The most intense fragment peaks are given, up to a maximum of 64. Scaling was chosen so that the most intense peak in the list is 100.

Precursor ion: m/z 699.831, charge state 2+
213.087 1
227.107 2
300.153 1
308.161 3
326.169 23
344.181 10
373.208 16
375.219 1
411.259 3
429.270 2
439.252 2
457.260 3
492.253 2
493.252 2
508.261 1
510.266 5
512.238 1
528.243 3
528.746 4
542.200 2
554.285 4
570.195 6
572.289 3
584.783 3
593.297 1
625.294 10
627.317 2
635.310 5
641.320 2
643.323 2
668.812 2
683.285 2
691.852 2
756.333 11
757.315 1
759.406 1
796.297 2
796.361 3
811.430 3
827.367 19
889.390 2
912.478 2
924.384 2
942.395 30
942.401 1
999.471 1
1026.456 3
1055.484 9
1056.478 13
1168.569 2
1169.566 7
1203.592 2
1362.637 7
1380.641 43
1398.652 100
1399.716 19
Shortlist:
#1 ETLLDAMDHPEK (0.99)
Matched intensity: 60%
Cleavages seen: 9 of 11
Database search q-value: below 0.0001
Source protein: Formate acetyltransferase (Amuc_1543, B2ULH7)
Neutral mass: 1397.647 Da
Stretches of unproven order: P10-K12
Annotation:
213.087 → b2-H2O
300.153 → int(LDA)
326.169 → b3-H2O
344.181 → b3
373.208 → y3
429.270 → a4
439.252 → b4-H2O
457.260 → b4
492.253 → y4-H2O
510.266 → y4
528.243 → y9^2
528.746 → y9^2 13C
554.285 → b5-H2O
572.289 → b5
584.783 → y10^2
625.294 → y5
635.310 → y11^2
643.323 → b6
756.333 → y6
827.367 → y7
889.390 → b8
924.384 → y8-H2O
942.401 → y8
1026.456 → b9
1055.484 → y9
1168.569 → y10
1398.652 → p

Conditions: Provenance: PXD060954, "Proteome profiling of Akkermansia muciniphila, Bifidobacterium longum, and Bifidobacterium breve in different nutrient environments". Sample from Akkermansia muciniphila ATCC BAA-835. The study asks how glycans shape growth and protein expression of Akkermansia muciniphila, Bifidobacterium breve and Bifidobacterium longum in monoculture and pairwise co-culture. Cultures were grown anaerobically for 24 h in BHI base medium alone or with glucose + N-acetylglucosamine, mucin or arabinoxylan, with three biological replicates each, and analysed by label-free proteomics. Sample details: strain: ATCC BAA-835; treatment: monoculture; medium: BHI base medium; material: cell pellet; time: 24 h. Proteins were proteolysed with trypsin. Data acquired on timsTOF Pro.